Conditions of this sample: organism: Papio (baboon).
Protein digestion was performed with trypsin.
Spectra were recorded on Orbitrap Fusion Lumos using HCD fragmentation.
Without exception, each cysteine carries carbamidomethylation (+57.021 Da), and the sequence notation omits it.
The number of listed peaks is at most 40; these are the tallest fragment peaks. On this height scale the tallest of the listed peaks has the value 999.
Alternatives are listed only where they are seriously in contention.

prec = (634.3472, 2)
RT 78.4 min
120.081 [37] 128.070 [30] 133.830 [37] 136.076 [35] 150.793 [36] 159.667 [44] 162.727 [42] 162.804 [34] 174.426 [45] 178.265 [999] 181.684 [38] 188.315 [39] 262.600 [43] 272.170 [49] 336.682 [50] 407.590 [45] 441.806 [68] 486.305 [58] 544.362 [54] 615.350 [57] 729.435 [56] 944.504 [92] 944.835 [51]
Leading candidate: [Gln->pyro-Glu]-QLVSELETLPR
Reliability: 90%
Other possibilities: none
Elemental formula: C56H94N14O19
Calculated mass: 1266.6820 Da
Precursor mass error: -1.7 ppm
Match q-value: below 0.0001
Protein: Coiled-coil domain-containing protein 22 (CCDC22, A0A096N9W3)
Location: 476-486
Neutral mass: 1266.680 Da
Order taken from the database: Q1-V3, S4-L6, T8-L9, P10-R11
Peak assignments:
944.50: y8+
486.31: y4+
615.35: y5+
272.17: y2+